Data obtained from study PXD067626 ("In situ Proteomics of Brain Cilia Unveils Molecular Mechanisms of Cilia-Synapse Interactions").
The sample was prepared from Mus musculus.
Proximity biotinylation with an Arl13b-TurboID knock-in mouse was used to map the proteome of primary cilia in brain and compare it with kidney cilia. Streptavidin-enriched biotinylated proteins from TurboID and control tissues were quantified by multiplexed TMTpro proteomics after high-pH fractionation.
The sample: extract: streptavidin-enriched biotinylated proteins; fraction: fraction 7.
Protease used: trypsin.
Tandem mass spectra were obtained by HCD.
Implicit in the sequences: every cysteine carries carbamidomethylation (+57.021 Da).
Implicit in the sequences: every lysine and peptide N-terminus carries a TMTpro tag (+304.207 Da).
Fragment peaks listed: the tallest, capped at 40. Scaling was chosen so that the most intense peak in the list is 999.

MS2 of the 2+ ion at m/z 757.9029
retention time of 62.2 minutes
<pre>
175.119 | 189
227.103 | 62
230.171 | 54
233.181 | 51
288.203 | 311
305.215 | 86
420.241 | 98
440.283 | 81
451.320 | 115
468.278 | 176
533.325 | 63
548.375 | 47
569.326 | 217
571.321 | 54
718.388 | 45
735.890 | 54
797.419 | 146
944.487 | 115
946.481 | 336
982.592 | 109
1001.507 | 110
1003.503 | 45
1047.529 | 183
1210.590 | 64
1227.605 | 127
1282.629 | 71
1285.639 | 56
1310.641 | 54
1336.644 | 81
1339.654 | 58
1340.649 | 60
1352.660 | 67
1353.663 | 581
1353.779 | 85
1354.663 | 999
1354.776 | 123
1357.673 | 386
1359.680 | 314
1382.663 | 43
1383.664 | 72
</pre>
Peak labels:
  175.119 y(1) +R
  288.203 y(2) +I
  571.321 y(5) +GPE
  718.388 y(6) +F
  946.481 y(8) +PM
  1047.529 y(9) +T
  468.278 b(1) +Y
  569.326 b(2) +T
  797.419 b(4) +PM
  944.487 b(5) +F
  1001.507 b(6) +G
  1227.605 b(8) +PE
  440.283 a(1)
  305.215 whole tag
Putative peptide: YTPMFGPEIR (prob. 99%)
Molecular formula: C64[13C]7H108N14[15N]2O18S
Calculated monoisotopic mass: 1513.7924 Da
Precursor mass error: -0.7 ppm
Explained intensity: 36%
Protein's organism: Mus musculus
Residues whose order the peaks leave open: P3-M4, P7-E8